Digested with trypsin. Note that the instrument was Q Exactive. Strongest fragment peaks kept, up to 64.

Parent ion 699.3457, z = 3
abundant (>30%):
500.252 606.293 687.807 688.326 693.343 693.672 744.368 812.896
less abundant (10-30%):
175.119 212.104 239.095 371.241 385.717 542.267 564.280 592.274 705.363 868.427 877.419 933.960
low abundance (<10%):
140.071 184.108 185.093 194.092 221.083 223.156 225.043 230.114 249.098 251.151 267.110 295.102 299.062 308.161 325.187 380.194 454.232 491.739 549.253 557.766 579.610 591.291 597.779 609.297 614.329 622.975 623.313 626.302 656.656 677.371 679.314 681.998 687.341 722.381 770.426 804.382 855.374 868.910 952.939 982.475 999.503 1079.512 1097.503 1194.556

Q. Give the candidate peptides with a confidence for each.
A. QTLEHIYPDNDRNEPVR, probability 99%

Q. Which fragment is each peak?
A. 175.119 (y1); 371.241 (y3); 614.329 (y5); 770.426 (y6); 385.717 (y6++); 999.503 (y8); 500.252 (y8++); 557.766 (y9++); 744.368 (y12++); 812.896 (y13++); 877.419 (y14++); 933.960 (y15++); 622.975 (y15+++); 656.656 (y16+++); 230.114 (b2); 609.297 (b5); 722.381 (b6); 606.293 (b10++); 982.475 (y8-NH3); 491.739 (y8-NH3++); 1097.503 (y9-NH3); 549.253 (y9-NH3++); 679.314 (y11-NH3++); 804.382 (y13-NH3++); 868.910 (y14-NH3++); 212.104 (b2-H2O); 325.187 (b3-H2O); 454.232 (b4-H2O); 591.291 (b5-H2O); 592.274 (b5-NH3); 705.363 (b6-NH3); 868.427 (b7-NH3); 1079.512 (b9-H2O); 1194.556 (b10-NH3); 597.779 (b10-NH3++); 952.939 (b16-NH3++); 693.343 (prec-H2O+++); 693.672 (prec-NH3+++); 223.156 (internal HI-CO); 249.098 (internal EH-H2O); 251.151 (internal HI); 267.110 (internal EH); 380.194 (internal LEH); 623.313 (y15+++ 13C)